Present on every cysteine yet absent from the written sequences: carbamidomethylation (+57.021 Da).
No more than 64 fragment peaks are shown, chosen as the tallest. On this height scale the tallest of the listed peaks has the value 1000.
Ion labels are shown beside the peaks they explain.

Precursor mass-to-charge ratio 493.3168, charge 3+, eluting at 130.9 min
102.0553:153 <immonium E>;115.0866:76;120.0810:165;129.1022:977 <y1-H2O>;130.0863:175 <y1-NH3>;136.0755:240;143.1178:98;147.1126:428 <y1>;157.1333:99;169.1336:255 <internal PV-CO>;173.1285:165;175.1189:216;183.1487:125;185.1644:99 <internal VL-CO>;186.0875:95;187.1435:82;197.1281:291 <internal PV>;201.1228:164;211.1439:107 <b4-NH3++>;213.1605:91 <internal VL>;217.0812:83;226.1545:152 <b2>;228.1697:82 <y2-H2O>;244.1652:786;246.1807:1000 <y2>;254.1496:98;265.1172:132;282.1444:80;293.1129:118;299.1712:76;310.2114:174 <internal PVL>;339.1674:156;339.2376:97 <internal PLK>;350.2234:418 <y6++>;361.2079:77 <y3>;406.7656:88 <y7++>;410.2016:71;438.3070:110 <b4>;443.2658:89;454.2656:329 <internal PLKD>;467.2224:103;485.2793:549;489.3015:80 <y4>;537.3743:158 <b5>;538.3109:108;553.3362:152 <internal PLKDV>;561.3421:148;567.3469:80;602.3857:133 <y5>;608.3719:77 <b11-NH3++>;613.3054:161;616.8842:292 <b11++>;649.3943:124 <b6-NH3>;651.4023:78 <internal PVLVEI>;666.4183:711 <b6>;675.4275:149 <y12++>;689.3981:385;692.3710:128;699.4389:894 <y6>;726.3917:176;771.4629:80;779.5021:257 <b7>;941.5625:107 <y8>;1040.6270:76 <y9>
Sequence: KPVLVEIPLKDVK, 99%
Mods: none | Mass error: +0.4 ppm | Matched intensity: 62% | Bonds covered: 11 of 12 | Residues the ladder does not order: V3-L4

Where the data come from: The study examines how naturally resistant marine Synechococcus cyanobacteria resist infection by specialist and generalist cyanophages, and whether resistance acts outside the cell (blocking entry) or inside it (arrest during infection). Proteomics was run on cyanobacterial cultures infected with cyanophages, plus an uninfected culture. The sample: organism: Synechococcus; treatment: cyanophage infection. Protease for the digest: trypsin. Recorded with HCD fragmentation (instrument: Q Exactive).